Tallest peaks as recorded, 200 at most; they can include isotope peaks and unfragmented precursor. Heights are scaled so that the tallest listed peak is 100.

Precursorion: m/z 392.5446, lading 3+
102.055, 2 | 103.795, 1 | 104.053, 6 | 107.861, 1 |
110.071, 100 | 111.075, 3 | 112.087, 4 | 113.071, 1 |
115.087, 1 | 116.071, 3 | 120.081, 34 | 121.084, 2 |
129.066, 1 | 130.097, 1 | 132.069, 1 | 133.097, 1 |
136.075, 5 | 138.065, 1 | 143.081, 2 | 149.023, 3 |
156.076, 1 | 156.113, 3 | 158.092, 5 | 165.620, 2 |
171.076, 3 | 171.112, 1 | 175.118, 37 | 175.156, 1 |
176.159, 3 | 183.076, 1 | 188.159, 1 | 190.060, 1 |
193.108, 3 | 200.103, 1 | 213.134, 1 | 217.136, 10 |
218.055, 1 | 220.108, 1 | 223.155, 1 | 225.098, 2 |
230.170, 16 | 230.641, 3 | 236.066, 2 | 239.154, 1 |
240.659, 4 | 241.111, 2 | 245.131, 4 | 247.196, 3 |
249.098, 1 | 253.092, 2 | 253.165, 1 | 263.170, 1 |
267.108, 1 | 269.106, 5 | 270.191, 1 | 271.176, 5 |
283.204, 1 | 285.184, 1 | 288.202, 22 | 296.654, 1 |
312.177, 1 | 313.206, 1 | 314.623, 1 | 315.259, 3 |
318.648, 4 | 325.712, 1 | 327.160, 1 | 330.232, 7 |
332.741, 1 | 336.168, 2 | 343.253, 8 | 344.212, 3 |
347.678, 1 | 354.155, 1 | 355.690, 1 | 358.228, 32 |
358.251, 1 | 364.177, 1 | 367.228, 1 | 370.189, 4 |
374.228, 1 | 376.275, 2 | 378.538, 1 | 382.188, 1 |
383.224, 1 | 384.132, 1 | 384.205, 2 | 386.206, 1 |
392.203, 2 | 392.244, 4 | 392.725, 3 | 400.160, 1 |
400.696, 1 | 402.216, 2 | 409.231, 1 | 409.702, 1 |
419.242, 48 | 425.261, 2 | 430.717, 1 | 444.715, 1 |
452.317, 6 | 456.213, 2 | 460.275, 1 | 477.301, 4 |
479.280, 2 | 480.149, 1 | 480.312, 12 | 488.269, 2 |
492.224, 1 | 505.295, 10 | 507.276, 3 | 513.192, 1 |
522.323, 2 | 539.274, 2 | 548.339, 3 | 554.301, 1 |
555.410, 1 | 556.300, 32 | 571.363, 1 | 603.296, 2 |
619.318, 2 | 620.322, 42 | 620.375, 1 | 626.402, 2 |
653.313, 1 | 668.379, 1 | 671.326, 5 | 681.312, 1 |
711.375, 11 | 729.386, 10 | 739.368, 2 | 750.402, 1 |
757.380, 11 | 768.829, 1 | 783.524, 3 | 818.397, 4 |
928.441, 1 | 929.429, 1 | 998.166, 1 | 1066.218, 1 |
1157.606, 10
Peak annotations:
104.053: Imm-M
110.071: Imm-H
111.075: Imm-H iso1
112.087: Imm-R-NH3
120.081: Imm-F
121.084: Imm-F iso1
158.092: y1-NH3
175.118: y1
217.136: int. MI-CO
225.098: int. DH-CO
230.170: whole tag
241.111: int. HM-CO
245.131: int. MI
253.092: int. DH
269.106: int. HM
270.191: y2-H2O
271.176: y2-NH3
288.202: y2
327.160: y5-H2O^2+
330.232: a1
336.168: y5^2+
358.228: b1
370.189: b4-H2O^2+
382.188: int. HMI
384.132: int. DHM
400.160: int. FDH
400.696: y6-H2O^2+
402.216: y3-NH3
409.702: y6^2+
419.242: y3
444.715: b5^2+
477.301: a2
488.269: b2-NH3
505.295: b2
539.274: y4-NH3
556.300: y4
603.296: b3-NH3
620.322: b3
653.313: y5-H2O
671.326: y5
729.386: a4
739.368: b4-H2O
757.380: b4
818.397: y6
Best hit: (tmt)-QFDHMIR [near certain]
PTMs: a TMT 6/10/11-plex tag on the N-terminus
Molecular formula: C49[13C]4H83N14[15N]O13S
Calculated monoisotopic mass: 1174.6120 Da
Share of listed intensity explained: 72%
Bond coverage: 6 of 6
Measured neutral mass: 1174.612 Da

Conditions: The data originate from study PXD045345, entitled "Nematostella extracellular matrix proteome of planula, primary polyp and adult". Material from Nematostella vectensis was analysed. Sample conditions: material: decellularized mesoglea (extracellular matrix). The digest was prepared with trypsin. The mass spectrometer was Q Exactive.